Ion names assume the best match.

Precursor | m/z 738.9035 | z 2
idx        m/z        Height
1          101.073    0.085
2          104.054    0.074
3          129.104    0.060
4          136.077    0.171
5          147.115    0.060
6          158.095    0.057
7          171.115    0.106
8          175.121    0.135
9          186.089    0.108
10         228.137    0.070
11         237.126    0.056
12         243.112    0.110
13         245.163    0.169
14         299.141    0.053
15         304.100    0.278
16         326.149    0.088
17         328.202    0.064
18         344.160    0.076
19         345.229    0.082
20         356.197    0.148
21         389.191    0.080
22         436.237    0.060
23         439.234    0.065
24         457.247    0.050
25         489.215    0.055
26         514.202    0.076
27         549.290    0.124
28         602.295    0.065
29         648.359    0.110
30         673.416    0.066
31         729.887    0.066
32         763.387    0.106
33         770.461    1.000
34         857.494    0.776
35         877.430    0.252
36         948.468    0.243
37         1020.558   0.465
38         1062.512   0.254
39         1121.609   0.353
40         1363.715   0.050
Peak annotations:
175.121 y1+ +R
345.229 y3+ +GL
770.461 y8+
857.494 y9+ +S
1020.558 y10+ +Y
1121.609 y11+ +T
1363.715 y14+ +GGQ
171.115 b2+ +IG
228.137 b3+ +G
356.197 b4+ +Q
457.247 b5+ +T
158.095 y1-NH3+
328.202 y3-NH3+
439.234 b5-H2O+
602.295 b6-H2O+
186.089 int(GQ)
243.112 int(GGQ)
344.160 int(GGQT)
101.073 imm Q
136.077 imm Y
Proposed sequence: IGGQTYSPGSALGLR, 99%
Modified residues: none; Molecular formula: C64H105N19O21; Calculated mass: 1475.7732 Da; Bonds covered: 9 of 14; Measured neutral mass: 1475.792 Da; Order not shown by the fragments: P8-L12, G13-L14
Another precursor seems to contribute: MGDLNANDVTAAMR, charge 2, m/z 739.85; its peaks: b3+ 304.100, y5+ 549.290, y6+ 648.359, y7+ 763.387, y8+ 877.430, y9+ 948.468, y10+ 1062.512

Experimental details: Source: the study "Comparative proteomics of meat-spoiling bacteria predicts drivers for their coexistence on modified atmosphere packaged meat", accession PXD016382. Sample conditions: material: bacterial cells; medium: meat simulation medium; time: exponential growth phase. Peptides were produced with trypsin as the protease. The instrument was Q Exactive HF-X, and the fragmentation method was HCD.